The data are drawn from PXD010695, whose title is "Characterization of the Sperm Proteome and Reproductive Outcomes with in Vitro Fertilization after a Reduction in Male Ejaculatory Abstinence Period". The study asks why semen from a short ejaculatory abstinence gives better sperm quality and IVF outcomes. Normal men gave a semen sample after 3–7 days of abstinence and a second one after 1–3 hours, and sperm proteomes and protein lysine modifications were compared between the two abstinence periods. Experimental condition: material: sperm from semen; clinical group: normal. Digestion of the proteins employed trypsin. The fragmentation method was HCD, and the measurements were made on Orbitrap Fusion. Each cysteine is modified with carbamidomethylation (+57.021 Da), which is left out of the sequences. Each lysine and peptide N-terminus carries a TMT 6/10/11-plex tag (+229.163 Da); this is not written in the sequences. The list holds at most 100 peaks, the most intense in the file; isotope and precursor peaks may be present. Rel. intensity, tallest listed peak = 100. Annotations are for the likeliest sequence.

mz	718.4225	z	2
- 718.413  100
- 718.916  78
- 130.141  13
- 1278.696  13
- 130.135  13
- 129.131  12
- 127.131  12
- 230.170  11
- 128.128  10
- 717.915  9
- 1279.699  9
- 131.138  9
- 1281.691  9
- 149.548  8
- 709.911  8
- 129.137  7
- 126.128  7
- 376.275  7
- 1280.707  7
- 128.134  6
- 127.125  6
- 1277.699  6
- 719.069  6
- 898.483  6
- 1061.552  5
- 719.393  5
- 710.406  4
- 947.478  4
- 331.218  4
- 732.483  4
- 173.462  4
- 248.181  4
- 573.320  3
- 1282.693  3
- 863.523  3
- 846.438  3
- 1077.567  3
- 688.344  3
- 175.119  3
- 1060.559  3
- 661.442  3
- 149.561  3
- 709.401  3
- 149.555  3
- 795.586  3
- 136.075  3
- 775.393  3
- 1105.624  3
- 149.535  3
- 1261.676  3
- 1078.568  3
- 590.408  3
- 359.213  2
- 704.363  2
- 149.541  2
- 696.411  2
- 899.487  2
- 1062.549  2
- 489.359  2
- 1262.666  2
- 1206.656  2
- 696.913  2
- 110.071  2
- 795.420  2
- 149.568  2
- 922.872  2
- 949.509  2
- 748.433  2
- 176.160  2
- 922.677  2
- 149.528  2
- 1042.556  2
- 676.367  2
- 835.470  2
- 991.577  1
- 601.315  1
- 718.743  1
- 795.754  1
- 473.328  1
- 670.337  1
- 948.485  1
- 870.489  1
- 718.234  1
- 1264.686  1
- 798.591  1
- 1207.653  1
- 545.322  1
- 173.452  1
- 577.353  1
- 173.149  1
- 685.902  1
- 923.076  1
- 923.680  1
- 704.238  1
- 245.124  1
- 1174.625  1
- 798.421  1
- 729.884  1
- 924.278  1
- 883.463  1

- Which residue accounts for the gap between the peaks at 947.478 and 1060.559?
  Gap: 113.081 | Match: leucine or isoleucine (L/I) | Residue mass: 113.084

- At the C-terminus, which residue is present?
  K, lysine.

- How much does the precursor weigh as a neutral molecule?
  That works out to 1434.830 Da: (m/z − 1.00728) × 2.

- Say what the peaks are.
  reporter ion at 126.128; reporter ion at 127.125; reporter ion at 127.131; reporter ion at 128.128; reporter ion at 128.134; reporter ion at 129.131; reporter ion at 129.137; reporter ion at 130.135; reporter ion at 130.141; reporter ion at 131.138; cleaved tag at 230.170; b1 at 331.218; y1 at 376.275; y2 at 489.359; a3 at 545.322; b3 at 573.320; y3 at 590.408; y4 at 661.442; a4 at 676.367; b4 at 704.363; prec-NH3^2 at 709.911; y5 at 732.483; b5 at 775.393; b6 at 846.438; y6 at 863.523; b7 at 947.478; b7 iso1 at 948.485; y7 at 991.577; b8-H2O at 1042.556; b8 at 1060.559; y8 at 1105.624

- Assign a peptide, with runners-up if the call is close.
    TNQMAATIK [firm, 99%]
Probable second peptide in the scan: EQNSPIYISR (2+), giving y1 at 175.119; b3 at 601.315; b4 at 688.344; y6 at 748.433; y7 at 835.470; b6 at 898.483; y8 at 949.509; b7 at 1061.552; y9 at 1077.567; b8 at 1174.625